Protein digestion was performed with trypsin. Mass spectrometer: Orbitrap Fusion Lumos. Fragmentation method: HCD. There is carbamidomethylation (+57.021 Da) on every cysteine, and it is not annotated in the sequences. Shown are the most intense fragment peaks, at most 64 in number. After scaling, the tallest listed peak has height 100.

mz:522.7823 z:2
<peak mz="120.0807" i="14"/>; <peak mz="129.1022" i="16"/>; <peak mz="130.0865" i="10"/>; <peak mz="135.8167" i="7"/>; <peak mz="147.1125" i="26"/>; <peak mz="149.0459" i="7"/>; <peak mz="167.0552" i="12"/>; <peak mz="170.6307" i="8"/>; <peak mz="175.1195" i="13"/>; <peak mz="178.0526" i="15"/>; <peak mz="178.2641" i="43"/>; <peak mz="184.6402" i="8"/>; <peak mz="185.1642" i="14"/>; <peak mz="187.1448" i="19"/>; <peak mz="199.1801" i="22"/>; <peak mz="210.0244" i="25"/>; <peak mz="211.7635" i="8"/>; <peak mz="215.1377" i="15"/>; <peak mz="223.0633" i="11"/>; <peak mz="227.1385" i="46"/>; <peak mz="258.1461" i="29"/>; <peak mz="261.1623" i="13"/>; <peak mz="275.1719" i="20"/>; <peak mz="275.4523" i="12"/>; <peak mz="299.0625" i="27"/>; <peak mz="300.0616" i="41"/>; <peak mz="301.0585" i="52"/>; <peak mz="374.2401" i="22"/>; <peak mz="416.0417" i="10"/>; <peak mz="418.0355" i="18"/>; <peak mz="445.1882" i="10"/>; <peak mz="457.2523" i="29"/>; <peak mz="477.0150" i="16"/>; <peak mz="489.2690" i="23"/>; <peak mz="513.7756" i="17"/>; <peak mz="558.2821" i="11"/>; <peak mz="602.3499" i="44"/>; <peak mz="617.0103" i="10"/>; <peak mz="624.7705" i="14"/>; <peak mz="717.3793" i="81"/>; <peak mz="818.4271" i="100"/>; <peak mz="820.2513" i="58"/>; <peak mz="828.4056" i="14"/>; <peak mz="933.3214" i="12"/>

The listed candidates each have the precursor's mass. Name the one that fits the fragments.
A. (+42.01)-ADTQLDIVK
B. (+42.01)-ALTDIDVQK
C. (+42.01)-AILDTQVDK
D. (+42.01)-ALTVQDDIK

Option B, (+42.01)-ALTDIDVQK. b and y ions that find a matching peak: 1 for A, 8 for B, 4 for C and 4 for D.

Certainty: 99%
Marked peaks: 147.1125 [y1+], 275.1719 [y2+], 374.2401 [y3+], 489.2690 [y4+], 602.3499 [y5+], 717.3793 [y6+], 818.4271 [y7+], 227.1385 [b2+], 129.1022 [y1-H2O+], 130.0865 [y1-NH3+], 258.1461 [y2-NH3+], 457.2523 [y8-H2O++], 513.7756 [precursor-H2O++], 187.1448 [internal LT-CO], 215.1377 [internal LT]